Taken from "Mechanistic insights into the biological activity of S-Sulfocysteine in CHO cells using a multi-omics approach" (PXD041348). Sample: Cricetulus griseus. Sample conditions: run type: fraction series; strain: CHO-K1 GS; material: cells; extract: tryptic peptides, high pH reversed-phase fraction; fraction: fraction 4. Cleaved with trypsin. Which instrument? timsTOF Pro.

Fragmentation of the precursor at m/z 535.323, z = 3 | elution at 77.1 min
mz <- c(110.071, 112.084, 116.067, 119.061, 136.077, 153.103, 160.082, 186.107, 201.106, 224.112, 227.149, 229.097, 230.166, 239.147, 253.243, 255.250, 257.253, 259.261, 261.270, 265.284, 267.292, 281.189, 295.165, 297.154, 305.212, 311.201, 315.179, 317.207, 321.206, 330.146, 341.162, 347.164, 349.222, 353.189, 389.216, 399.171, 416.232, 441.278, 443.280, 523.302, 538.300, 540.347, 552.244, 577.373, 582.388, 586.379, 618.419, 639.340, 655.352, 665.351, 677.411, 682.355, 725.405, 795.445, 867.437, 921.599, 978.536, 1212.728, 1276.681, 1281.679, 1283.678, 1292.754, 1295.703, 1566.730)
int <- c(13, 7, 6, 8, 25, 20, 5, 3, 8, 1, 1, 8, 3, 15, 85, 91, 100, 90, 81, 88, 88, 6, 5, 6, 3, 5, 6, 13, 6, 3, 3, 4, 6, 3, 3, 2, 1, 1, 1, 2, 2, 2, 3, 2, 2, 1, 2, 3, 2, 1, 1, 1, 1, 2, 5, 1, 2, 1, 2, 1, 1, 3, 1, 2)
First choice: (tmtpro)-K(tmtpro)PMTSYLR (fairly confident, 90%)
Mods: a TMTpro tag on the N-terminus and a TMTpro tag on K1
Elemental formula: C60[13C]14H124N14[15N]4O18S
Observed mass: 1602.947 Da
Residues the ladder does not order: P2-M3, S5-R8
Peak assignments: imm. Y 136.077, cleaved tag 305.212, y4 538.300, y5 639.340, y7 867.437